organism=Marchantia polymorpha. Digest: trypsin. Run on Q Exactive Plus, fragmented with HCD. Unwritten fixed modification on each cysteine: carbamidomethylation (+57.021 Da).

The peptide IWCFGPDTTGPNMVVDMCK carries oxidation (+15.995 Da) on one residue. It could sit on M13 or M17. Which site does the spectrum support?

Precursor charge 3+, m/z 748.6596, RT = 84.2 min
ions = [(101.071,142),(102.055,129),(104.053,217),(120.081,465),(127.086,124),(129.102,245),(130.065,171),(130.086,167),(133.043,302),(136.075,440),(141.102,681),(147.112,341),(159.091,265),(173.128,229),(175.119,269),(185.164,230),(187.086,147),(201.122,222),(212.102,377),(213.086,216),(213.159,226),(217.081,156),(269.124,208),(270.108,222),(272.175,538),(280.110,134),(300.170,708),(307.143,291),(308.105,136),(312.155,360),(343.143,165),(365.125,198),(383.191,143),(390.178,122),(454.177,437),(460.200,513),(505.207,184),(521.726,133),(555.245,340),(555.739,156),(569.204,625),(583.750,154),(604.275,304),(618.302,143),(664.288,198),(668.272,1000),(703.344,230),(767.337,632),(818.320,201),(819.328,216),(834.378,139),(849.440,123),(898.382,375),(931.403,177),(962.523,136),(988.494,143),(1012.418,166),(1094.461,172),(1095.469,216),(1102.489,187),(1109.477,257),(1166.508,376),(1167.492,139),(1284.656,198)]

The ion evidence from y4 at 569.204, y5 at 668.272 and y6 at 767.337 matches a modified M17 and not a modification on M13. The answer is M17, corresponding to IWCFGPDTTGPNMVVDM[Oxidation]CK.

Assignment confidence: 99%
Fragment ions: 104.053 = M immonium, 120.081 = F immonium, 129.102 = y1-H2O, 130.086 = y1-NH3, 133.043 = C(cam) immonium, 147.112 = y1, 159.091 = W immonium, 212.102 = internal-PN, 213.086 = internal-PD, 217.081 = internal-DT, 269.124 = internal-GPN, 270.108 = internal-GPD, 272.175 = a2, 280.110 = internal-CF-CO, 300.170 = b2, 307.143 = y2, 308.105 = internal-CF, 343.143 = internal-PNM, 365.125 = internal-CFG, 390.178 = y3-CH4SO, 454.177 = y3, 460.200 = b3, 505.207 = y4-CH4SO, 555.245 = y9 2+, 569.204 = y4, 583.750 = y10 2+, 604.275 = y5-CH4SO, 664.288 = b5, 668.272 = y5, 703.344 = y6-CH4SO, 767.337 = y6, 834.378 = y7-CH4SO, 898.382 = y7, 1012.418 = y8, 1109.477 = y9, 1166.508 = y10